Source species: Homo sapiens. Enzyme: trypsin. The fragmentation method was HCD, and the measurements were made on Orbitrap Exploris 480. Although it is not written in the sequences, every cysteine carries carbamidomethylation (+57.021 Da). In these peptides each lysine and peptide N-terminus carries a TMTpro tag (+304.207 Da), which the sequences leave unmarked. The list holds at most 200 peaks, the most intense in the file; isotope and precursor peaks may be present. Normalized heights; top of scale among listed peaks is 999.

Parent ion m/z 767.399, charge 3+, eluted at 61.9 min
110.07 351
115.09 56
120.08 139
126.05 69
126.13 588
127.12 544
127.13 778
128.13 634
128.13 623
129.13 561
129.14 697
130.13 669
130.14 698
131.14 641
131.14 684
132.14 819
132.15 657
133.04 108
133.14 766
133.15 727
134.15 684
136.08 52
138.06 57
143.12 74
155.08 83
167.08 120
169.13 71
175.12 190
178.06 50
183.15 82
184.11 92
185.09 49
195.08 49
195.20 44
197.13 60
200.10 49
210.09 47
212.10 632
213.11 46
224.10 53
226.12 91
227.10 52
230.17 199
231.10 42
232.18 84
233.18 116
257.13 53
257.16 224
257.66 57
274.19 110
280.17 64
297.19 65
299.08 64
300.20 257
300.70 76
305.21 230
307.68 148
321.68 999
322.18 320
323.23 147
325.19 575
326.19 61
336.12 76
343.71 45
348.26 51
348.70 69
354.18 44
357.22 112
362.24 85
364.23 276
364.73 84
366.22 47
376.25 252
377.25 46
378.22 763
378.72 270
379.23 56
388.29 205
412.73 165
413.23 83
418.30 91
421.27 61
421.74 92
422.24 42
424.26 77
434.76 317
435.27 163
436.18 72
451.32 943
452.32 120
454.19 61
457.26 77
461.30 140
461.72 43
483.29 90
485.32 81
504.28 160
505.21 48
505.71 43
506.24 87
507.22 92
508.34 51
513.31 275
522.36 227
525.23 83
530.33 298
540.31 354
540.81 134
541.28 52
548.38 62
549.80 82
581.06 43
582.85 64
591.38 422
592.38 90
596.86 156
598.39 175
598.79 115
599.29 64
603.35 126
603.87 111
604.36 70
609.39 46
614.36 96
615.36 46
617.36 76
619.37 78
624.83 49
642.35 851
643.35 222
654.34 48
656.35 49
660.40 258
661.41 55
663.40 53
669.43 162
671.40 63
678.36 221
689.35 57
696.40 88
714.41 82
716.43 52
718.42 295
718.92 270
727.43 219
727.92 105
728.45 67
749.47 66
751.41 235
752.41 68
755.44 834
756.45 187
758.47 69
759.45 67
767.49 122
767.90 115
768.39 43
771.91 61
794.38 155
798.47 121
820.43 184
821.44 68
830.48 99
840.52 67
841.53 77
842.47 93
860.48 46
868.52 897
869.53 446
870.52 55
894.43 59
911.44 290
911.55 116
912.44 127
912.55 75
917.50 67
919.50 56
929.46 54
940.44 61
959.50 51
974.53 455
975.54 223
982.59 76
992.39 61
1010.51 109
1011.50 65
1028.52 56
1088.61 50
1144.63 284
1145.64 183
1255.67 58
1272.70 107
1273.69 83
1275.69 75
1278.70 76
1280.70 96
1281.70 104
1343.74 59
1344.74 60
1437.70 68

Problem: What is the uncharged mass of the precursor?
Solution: The value is 2299.175 Da, the product of (m/z − 1.00728) and 3.

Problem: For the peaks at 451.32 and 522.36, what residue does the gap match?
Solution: The observed gap, 71.04, agrees with the residue mass of alanine (A), 71.04.

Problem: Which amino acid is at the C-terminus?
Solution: K (lysine).

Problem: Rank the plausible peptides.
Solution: AHEILPNLVCCS(+79.97)AK
ID confidence: 0.99

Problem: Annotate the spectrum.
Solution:
y1: 451.32
y2: 522.36
y3: 689.35
y5 2+: 505.21
b1: 376.25
b2: 513.31
b2 2+: 257.16
b3: 642.35
b3 2+: 321.68
b4: 755.44
b4 2+: 378.22
b5: 868.52
b5 2+: 434.76
b6 2+: 483.29
b7 2+: 540.31
b8 2+: 596.86
y3-H3PO4: 591.38
y4-H3PO4: 751.41
y5-H3PO4: 911.44
y5-NH3: 992.39
y6-H3PO4: 1010.51
a1: 348.26
a2: 485.32
a3: 614.36
a5: 840.52
internal PN-CO: 184.11
internal PN: 212.10
internal LPN: 325.19
internal PNLV: 424.26
H immonium: 110.07
C(cam) immonium: 133.04
intact tag: 305.21
reporter: 126.13
reporter: 127.12
reporter: 127.13
reporter: 128.13
reporter: 128.13
reporter: 129.13
reporter: 129.14
reporter: 130.13
reporter: 130.14
reporter: 131.14
reporter: 131.14
reporter: 132.14
reporter: 132.15
reporter: 133.14
reporter: 133.15
reporter: 134.15
internal PN isotope: 213.11
b2 2+ isotope: 257.66
b3 2+ isotope: 322.18
internal LPN isotope: 326.19
b1 isotope: 377.25
b4 2+ isotope: 378.72
b5 2+ isotope: 435.27
y1 isotope: 452.32
y5 2+ isotope: 505.71
b7 2+ isotope: 540.81
y3-H3PO4 isotope: 592.38
a3 isotope: 615.36
b3 isotope: 643.35
y4-H3PO4 isotope: 752.41
b4 isotope: 756.45
b5 isotope: 869.53
b5 2nd isotope: 870.52
y5-H3PO4 isotope: 912.44
y6-H3PO4 isotope: 1011.50

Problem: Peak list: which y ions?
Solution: y1, y2, y3 and y5.